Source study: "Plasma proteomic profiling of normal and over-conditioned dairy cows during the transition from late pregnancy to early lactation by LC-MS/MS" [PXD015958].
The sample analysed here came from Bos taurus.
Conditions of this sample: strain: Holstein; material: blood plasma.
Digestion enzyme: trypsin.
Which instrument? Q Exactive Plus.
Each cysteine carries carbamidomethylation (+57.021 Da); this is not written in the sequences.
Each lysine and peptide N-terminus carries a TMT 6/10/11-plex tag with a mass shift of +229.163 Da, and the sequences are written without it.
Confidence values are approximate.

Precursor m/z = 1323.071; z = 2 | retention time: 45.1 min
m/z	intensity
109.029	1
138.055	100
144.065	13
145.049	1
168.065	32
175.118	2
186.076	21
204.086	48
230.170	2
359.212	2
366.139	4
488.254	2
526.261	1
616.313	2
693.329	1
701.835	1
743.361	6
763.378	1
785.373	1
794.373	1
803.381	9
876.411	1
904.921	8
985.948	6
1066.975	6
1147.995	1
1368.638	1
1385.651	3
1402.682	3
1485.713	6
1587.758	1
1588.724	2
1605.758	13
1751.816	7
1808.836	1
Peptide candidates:
1) EEQFN(HexNAc3Hex3Fuc1)STYR selected as M+1 (0.90)
PTMs: an N-glycan of composition HexNAc3Hex3Fuc1 on N5
Chemical formula: C106[13C]4H171N18[15N]O55
Share of listed intensity explained: 92%
Bonds covered: 6 of 8
Neutral mass: 2644.127 Da (M+1 peak)
Order not fixed by the main ion series: S6-Y8
Annotation: {"y1+": 175.118, "y4+": 526.261, "b1+": 359.212, "b2+": 488.254, "b3+": 616.313, "b4+": 763.378, "ox HexNAc fragment": 138.055, "ox HexNAc fragment": 144.065, "ox HexNAc-2H2O": 168.065, "ox HexNAc-H2O": 186.076, "ox HexNAc": 204.086, "ox HexHexNAc": 366.139, "Y0++": 701.835, "Y1++": 803.381, "Y1+Fuc++": 876.411, "Y2++": 904.921, "Y3++": 985.948, "Y4++": 1066.975, "Y5++": 1147.995, "Y0+": 1402.682, "Y1+": 1605.758, "Y1+Fuc+": 1751.816, "Y2+": 1808.836, "tag ion": 230.170}